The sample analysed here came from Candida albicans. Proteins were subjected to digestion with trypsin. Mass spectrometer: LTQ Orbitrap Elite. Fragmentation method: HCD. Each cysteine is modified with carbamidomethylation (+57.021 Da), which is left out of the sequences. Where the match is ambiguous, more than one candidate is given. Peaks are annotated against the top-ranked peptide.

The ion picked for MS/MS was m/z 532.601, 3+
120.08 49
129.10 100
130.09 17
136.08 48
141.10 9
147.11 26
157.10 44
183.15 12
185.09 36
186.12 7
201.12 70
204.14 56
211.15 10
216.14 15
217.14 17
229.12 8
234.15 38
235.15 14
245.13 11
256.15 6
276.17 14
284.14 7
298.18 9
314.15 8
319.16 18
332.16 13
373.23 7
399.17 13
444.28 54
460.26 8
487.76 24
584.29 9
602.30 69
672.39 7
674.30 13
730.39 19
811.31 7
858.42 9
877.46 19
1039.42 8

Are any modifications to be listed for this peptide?
No.

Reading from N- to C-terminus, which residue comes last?
Lysine, i.e. K.

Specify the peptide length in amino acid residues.
14 amino acid residues.

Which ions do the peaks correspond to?
  147.11 y_1 +K
  234.15 y_2 +S
  444.28 y_4 +PL
  672.39 y_6 +DI
  229.12 b_2 +DL
  674.30 b_6
  1039.42 b_9 +YSD
  129.10 y_1-H2O
  130.09 y_1-NH3
  216.14 y_2-H2O
  201.12 a_2
  298.18 PLS internal
  136.08 immonium Y

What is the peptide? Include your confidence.
DLSKDDYSDIPLSK 0.99

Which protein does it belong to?
Small ribosomal subunit protein mS35 (CAALFM_C103280WA, Q5AI30), residues 244 to 257.

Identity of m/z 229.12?
Peak m/z 229.12 -> b_2: the first 2 residues (DL), charge 1+.

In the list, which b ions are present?
b2, b6 and b9.

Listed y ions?
y1, y2, y4 and y6.